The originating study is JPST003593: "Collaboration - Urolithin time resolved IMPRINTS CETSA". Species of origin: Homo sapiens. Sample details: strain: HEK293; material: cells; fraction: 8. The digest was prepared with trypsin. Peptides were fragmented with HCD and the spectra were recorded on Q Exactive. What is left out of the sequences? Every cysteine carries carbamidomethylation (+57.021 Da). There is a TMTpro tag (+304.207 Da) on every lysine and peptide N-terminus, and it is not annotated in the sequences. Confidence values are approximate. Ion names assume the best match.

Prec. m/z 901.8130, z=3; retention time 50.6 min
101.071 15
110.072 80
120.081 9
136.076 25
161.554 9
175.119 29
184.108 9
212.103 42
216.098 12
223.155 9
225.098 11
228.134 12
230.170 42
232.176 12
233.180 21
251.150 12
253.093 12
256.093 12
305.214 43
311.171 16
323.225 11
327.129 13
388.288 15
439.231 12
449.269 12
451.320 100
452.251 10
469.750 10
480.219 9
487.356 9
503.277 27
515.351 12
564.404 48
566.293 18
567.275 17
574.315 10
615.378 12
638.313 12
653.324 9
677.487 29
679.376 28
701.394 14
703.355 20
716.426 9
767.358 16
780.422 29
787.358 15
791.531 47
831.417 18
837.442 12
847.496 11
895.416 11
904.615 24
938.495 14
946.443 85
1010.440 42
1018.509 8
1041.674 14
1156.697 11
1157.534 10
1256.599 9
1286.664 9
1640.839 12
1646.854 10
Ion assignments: {"y_1 +K": 451.320, "y_2 +L": 564.404, "y_3 +L": 677.487, "y_4 +N": 791.531, "y_5 +L": 904.615, "y_6 +H": 1041.674, "y_7 +D": 1156.697, "y_12^2": 847.496, "b_1 +M(+15.99)": 452.251, "b_2 +D": 567.275, "b_3 +A": 638.313, "b_4 +E": 767.358, "b_5 +Q": 895.416, "b_6 +D": 1010.440, "b_2-64": 503.277, "b_3-64": 574.315, "b_4-64": 703.355, "b_5-64": 831.417, "b_6-64": 946.443, "b_8-64": 1157.534, "b_9-64": 1256.599, "internal-PNV": 311.171, "internal-DPN": 327.129, "internal-PNVQ": 439.231, "internal-QVDH": 480.219, "internal-PNVQVD": 653.324, "immonium Q": 101.071, "immonium H": 110.072, "tag ion": 305.214}
Ranking: {"M(+15.99)DAEQDPNVQVDHLNLLK": 0.99}
Mods: oxidation on M1
Calculated mass: 2702.4195 Da
Cleavages seen: 13 of 17
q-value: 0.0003
Protein match: Nucleobindin-1 (NUCB1, Q02818)
Protein positions: 119-136
Protein's organism: Homo sapiens
Residues the ladder does not order: P7-V11